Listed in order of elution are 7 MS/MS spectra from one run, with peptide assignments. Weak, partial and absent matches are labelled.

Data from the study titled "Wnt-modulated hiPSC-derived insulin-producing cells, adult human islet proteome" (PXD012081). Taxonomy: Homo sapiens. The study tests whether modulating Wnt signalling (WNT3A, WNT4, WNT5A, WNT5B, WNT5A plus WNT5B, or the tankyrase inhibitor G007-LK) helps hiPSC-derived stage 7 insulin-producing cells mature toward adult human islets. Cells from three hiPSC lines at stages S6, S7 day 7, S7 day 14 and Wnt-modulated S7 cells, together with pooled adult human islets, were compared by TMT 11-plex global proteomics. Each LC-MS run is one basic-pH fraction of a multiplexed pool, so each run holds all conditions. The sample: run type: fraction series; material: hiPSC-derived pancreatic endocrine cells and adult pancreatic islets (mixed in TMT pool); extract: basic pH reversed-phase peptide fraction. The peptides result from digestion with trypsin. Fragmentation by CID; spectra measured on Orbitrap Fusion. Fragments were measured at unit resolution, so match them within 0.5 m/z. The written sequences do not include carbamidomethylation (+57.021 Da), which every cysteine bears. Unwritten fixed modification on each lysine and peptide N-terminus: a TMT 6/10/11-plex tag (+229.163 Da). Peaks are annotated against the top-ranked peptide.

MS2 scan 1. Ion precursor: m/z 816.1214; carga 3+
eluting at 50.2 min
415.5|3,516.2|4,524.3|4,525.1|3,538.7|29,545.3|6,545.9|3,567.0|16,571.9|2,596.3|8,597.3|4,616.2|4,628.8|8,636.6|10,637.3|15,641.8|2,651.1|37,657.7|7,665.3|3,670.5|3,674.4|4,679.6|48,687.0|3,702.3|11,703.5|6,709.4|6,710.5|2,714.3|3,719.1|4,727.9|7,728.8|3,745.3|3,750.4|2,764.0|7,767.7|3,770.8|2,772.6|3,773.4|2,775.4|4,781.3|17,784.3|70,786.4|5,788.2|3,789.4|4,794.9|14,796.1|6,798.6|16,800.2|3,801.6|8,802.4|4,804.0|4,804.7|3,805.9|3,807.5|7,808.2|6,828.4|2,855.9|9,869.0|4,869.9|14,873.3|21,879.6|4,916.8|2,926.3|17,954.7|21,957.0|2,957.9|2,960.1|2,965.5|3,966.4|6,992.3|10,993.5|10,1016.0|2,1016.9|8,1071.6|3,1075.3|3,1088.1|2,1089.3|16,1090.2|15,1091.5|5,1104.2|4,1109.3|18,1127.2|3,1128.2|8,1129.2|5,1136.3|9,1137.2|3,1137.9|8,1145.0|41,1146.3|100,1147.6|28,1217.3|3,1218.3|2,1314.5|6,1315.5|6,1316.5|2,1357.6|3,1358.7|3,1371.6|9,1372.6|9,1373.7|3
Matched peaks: none made
Proposed sequence: unidentified

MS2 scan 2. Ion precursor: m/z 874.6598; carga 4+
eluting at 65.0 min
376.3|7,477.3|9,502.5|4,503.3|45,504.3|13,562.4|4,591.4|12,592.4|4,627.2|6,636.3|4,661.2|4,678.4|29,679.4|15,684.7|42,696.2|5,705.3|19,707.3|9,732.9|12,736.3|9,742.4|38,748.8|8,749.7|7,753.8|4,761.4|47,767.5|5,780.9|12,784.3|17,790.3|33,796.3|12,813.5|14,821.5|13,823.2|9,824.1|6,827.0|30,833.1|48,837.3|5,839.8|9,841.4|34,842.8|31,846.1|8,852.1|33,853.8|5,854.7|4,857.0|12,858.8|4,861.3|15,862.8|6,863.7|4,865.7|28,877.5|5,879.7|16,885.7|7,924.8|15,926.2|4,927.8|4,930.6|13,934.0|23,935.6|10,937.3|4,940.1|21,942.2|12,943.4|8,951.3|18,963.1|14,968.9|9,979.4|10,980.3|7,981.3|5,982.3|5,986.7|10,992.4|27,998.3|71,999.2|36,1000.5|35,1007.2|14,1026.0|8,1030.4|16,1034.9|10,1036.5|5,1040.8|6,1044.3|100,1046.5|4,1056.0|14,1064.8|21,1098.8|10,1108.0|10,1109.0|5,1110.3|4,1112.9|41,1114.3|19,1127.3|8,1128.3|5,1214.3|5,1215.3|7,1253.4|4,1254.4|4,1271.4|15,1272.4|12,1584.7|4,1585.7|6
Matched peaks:
y1	376.3
y2	477.3
b3	503.3
b3 isotope	504.3
b8++	562.4
y3	591.4
y3 isotope	592.4
y10++	636.3
y4	678.4
y4 isotope	679.4
b10++	684.7
b5	707.3
b18+++	742.4
b11++ or y19+++	748.8
b19+++	761.4
b20+++	790.3
b12++	813.5
b21+++ or b13-H2O++	833.1
y5	841.4
b22+++	852.1
b14++	877.5
y16++	935.6
b15++	951.3
b25+++	968.9
b16++ or y24+++	979.4
y25+++	998.3
b17++	1044.3
y18++	1064.8
b18++	1112.9
y10	1271.4
y10 isotope	1272.4
Proposed sequence: SAN[Deamidated]GFPYREDEEGAFGEHGSQGTYSNTK as its M+1 isotope
Certainty: 90%
Could also be: none close
Mods: deamidation on N3; Residues whose order the peaks leave open: S1-N3, G4-F5, P6-R8, E9-D10, G13-A14, G16-E17, Q21-G22

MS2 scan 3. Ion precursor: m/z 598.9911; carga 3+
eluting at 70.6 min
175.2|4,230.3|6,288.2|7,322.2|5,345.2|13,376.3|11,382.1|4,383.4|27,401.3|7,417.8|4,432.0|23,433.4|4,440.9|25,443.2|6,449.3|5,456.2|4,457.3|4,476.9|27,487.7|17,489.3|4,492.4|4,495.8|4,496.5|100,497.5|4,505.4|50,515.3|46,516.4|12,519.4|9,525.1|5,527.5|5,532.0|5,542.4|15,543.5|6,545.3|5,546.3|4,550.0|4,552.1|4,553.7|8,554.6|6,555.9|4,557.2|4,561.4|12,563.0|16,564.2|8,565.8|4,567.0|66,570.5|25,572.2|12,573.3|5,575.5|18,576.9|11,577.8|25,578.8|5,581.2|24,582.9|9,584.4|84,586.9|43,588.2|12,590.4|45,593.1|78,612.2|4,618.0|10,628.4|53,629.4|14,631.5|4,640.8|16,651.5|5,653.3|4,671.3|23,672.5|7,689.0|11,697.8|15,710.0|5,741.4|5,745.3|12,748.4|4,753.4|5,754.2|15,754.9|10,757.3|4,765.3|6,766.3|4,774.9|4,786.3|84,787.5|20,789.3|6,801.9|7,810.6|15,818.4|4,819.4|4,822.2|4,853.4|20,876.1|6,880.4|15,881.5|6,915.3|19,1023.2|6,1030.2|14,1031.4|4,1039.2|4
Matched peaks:
y2	288.2
y6++	383.4
y3	401.3
y7++	440.9
b2	443.2
y8++	505.4
y4	515.3
y4 isotope	516.4
b3	542.4
b3 isotope	543.5
y9++	563.0
b8++	584.4
prec-H2O+++	593.1
y5	628.4
y5 isotope	629.4
b9++	640.8
b4-H2O	653.3
b4	671.3
b10++	697.8
b11-H2O++	745.3
b11++	754.2
y6	765.3
b5	786.3
y7	880.4
y7 isotope	881.5
b6	915.3
Proposed sequence: VNVEDEN[Deamidated]HINIIR
Certainty: 99%
Could also be: none close
Mods: deamidation on N7; Precursor error: +2.2 ppm; Residues whose order the peaks leave open: V1-N2, I12-R13

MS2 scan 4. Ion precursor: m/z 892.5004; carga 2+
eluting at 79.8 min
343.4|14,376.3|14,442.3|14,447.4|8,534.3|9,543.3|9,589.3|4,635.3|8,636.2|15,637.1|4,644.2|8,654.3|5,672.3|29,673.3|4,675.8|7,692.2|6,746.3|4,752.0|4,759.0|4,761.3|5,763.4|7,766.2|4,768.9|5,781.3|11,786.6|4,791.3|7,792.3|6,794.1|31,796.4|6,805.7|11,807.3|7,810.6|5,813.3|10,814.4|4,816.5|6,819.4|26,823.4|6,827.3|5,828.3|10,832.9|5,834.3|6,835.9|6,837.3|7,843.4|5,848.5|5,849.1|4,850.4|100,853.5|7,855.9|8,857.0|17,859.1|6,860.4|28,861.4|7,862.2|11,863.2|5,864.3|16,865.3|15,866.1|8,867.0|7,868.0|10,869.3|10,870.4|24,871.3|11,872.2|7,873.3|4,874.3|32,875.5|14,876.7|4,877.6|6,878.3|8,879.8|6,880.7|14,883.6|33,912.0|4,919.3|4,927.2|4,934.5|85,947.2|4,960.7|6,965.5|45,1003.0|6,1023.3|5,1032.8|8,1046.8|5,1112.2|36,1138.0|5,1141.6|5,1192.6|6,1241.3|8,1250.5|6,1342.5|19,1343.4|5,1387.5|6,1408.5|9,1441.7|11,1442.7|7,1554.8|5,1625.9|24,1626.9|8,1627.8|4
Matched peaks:
b1	343.4
y1	376.3
b2	442.3
y2	447.4
y3	534.3
b3	543.3
y4	635.3
b4-H2O	654.3
b4	672.3
b4 isotope	673.3
y5-NH3	746.3
y5	763.4
a5	791.3
b5	819.4
y6	850.4
prec-H2O++	883.6
b6	934.5
y7	965.5
y8	1112.2
b9	1250.5
y10	1342.5
y10 isotope	1343.4
b11	1408.5
y11	1441.7
y11 isotope	1442.7
Proposed sequence: LVTEFN[Deamidated]SQTSAK
Certainty: 99%
Could also be: none close
Mods: deamidation on N6; Precursor error: +5.2 ppm; Residues whose order the peaks leave open: none

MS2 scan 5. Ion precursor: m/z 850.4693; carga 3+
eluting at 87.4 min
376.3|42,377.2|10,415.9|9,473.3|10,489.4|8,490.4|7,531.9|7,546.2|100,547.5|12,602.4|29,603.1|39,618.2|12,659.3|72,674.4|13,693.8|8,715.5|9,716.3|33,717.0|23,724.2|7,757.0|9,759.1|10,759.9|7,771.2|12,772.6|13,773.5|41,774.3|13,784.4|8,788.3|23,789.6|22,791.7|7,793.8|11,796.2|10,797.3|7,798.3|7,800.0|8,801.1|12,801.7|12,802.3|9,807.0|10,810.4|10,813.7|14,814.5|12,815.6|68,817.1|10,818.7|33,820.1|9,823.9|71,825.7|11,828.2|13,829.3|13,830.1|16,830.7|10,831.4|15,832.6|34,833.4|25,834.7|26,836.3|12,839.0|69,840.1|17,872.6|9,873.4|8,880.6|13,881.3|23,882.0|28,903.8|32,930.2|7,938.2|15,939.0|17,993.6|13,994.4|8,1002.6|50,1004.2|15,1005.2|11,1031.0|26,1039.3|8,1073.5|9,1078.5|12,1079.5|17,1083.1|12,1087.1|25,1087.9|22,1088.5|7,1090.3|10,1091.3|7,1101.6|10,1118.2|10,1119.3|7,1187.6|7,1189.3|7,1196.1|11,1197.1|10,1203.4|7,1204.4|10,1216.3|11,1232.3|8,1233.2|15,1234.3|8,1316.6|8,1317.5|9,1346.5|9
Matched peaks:
y1	376.3
y1 isotope	377.2
b4++	415.9
y2	489.4
y3	546.2
b7++	602.4
b8++	659.3
y4	674.4
b9++	716.3
b10++	773.5
y5	788.3
b11++	823.9
y6	903.8
b14++	1002.6
b15++	1031.0
b8	1316.6
Proposed sequence: KGGEMEILN[Deamidated]NTDNQGIK
Certainty: 45%
Could also be: KGGEMEILNN[Deamidated]TDNQGIK - 40%

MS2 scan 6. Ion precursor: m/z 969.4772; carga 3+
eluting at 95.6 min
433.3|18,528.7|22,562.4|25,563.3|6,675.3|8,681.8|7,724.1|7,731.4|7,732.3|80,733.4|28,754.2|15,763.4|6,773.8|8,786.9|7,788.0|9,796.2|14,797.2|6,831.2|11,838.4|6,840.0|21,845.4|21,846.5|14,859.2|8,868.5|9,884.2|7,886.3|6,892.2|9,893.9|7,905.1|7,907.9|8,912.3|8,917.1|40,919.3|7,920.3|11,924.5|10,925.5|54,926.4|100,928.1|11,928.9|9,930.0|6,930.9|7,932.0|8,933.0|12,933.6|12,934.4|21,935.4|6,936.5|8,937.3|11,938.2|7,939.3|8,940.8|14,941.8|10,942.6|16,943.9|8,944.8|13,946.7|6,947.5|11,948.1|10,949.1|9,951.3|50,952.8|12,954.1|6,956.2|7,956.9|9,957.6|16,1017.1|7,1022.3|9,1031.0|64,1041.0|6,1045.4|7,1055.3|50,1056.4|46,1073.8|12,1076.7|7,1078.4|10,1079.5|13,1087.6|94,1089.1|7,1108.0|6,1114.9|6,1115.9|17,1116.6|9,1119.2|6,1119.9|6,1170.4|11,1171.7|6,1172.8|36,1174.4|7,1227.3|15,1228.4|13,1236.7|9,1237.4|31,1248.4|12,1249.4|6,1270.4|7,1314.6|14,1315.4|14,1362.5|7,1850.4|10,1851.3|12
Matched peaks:
y2	433.3
y3	562.4
y3 isotope	563.3
y4	675.3
b11++	681.8
y5	732.3
y5 isotope	733.4
b6	754.2
y13-H2O++	763.4
b13++	796.2
b14++	840.0
y6	845.4
y6 isotope	846.5
b15-H2O++	859.2
b15++	868.5
y15++	893.9
b16-H2O++ or b16-NH3++	917.1
b16++	925.5
b8	956.2
b18++	1031.0
y8	1055.3
y18++	1076.7
b19-H2O++	1078.4
b19++	1087.6
b20++	1115.9
b9	1119.2
y9	1170.4
b21++	1172.8
y10	1227.3
y10 isotope	1228.4
b22++	1237.4
b10	1248.4
b10 isotope	1249.4
y11	1314.6
y11 isotope	1315.4
b11	1362.5
Proposed sequence: HGSGADSDYENTQSGDPLLGLEGK as its M+1 isotope
Certainty: 80%
Could also be: none close

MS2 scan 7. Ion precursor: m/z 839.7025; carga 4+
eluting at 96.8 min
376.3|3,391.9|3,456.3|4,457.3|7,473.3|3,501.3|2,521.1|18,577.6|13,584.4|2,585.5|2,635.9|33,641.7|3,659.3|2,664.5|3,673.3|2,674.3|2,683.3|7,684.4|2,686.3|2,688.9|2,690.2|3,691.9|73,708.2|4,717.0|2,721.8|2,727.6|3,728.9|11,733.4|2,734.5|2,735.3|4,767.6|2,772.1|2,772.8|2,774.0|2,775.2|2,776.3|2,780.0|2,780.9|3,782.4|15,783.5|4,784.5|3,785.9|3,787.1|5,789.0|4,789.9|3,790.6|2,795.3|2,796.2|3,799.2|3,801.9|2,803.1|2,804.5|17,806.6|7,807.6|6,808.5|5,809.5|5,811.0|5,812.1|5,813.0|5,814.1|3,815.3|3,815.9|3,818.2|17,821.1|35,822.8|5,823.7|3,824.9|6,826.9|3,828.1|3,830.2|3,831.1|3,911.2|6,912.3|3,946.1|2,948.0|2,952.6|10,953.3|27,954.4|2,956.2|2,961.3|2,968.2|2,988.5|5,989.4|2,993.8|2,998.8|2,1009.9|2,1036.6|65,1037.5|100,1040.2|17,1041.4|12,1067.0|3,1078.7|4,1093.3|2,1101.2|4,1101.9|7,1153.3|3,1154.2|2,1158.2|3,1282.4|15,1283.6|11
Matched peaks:
y8++ or b8++	577.6
y16+++	635.9
b4	683.3
b4 isotope	684.4
y18+++	691.9
b5	782.4
b5 isotope	783.5
b13++	818.2
b6	911.2
b6 isotope	912.3
y16++	953.3
y17++	988.5
y18++	1037.5
b7	1040.2
y20++	1158.2
b9	1282.4
Proposed sequence: VQPEVEELEPAPSGPGQQVADKHELGR as its M+1 isotope
Certainty: 98%
Could also be: none close
Mods: only the fixed ones; Residues whose order the peaks leave open: V1-E4, L8-E9, P12-S13, G14-R27